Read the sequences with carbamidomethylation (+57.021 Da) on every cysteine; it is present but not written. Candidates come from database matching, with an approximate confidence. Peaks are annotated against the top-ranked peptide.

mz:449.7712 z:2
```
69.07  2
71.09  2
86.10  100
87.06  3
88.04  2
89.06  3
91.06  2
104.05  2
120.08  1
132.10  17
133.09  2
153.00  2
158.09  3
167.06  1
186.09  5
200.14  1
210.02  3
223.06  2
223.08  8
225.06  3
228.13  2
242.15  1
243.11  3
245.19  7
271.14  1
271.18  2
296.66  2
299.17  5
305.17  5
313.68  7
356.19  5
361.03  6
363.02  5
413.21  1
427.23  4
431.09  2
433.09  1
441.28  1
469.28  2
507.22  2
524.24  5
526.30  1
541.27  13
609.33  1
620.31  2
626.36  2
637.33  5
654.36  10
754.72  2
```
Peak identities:
imm(L/I) 86.10
y(1) 132.10
b(5) 541.27
b(6) 654.36
y(2) 245.19
b(3) 299.17
b(5)-NH3 524.24
b(2) 186.09
b(6)-NH3 637.33
LQN internal 356.19
b(4) 427.23
a(2) 158.09
a(1) 87.06
QN internal 243.11
LQNI internal 469.28
a(6) 626.36
a(3) 271.18
NI internal 228.13
LQ internal 242.15
NI-CO internal 200.14
Call: NALQNIIL (99%)
Mods: none
Precursor mass error: -0.6 ppm
Explained intensity: 72%
Backbone bonds with an ion: 6 of 7
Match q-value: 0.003
Peptide ends: one end was not made by the enzyme

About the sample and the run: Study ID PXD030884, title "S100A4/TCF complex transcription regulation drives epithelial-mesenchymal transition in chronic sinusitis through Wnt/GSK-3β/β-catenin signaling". Species sampled: Homo sapiens. Sample conditions: material: nasal mucosa tissue; clinical group: chronic rhinosinusitis. Proteins were digested with trypsin. Fragment spectra were generated by HCD and measured on Q Exactive HF.